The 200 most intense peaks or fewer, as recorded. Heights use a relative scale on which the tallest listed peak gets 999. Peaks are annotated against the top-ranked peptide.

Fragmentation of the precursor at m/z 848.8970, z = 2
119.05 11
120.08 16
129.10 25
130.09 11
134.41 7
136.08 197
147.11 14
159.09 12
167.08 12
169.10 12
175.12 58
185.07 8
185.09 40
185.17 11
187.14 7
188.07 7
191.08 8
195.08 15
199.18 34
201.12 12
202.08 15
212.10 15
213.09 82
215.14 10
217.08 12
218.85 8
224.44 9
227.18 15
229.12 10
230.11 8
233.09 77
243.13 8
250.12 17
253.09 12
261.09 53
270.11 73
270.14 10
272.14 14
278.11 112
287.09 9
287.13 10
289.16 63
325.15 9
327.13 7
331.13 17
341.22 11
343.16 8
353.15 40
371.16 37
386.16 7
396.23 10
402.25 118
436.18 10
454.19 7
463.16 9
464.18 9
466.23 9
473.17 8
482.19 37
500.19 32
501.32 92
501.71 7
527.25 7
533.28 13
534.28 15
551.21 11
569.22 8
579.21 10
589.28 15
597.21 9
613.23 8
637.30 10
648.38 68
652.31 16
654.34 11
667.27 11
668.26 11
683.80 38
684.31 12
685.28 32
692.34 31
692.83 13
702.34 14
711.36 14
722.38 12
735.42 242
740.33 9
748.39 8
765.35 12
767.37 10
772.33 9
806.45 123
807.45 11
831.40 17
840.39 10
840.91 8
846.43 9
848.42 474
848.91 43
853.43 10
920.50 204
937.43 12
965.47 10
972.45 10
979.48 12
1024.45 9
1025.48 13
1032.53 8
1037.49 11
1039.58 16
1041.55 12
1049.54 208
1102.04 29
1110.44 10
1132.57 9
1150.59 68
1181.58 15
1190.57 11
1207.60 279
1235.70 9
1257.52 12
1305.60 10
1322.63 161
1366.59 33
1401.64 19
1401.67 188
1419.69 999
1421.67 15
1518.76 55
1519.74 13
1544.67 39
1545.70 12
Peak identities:
imm F 120.08
imm Y 136.08
y1 175.12
internal-PD-CO 185.09
internal-NP 212.10
internal-PD 213.09
a2 250.12
b2-NH3 261.09
internal-PDG 270.11
y2-NH3 272.14
b2 278.11
y2 289.16
internal-NPD 327.13
internal-PDGT 371.16
y3 402.25
y4 501.32
y5 648.38
y6 735.42
y14++ 767.37
y7 806.45
p-NH3++ 840.39
y8 920.50
y9 1049.54
y10-H2O 1132.57
y10 1150.59
y11-NH3 1190.57
y11 1207.60
y12-NH3 1305.60
y12 1322.63
y13-H2O 1401.67
y13 1419.69
Putative IDs:
1. YNPDGTENASFVLNR (confidence 0.99)
Modified residues: none
Theoretical neutral mass: 1695.7853 Da
Error: -3.4 ppm
Intensity explained: 65%
From protein: 3-isopropylmalate dehydratase (SMACR_01760, A0A8S8ZY95)
Position in protein: 593-607
Species: Sordaria macrospora
Precursor neutral mass: 1695.779 Da

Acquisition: Biological source: Sordaria macrospora. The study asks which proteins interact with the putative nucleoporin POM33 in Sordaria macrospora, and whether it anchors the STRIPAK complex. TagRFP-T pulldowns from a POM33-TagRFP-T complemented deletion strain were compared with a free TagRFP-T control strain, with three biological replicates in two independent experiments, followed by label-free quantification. Sample details: material: mycelium; medium: biomalt maize medium (BMM), liquid; time: 3 days growth; extract: anti-TagRFP-T pulldown, in-gel tryptic digest. For digestion, trypsin was used. Instrument of acquisition: Q Exactive HF. Multiply charged fragments may be listed at their singly charged m/z, since the data were charge-deconvoluted.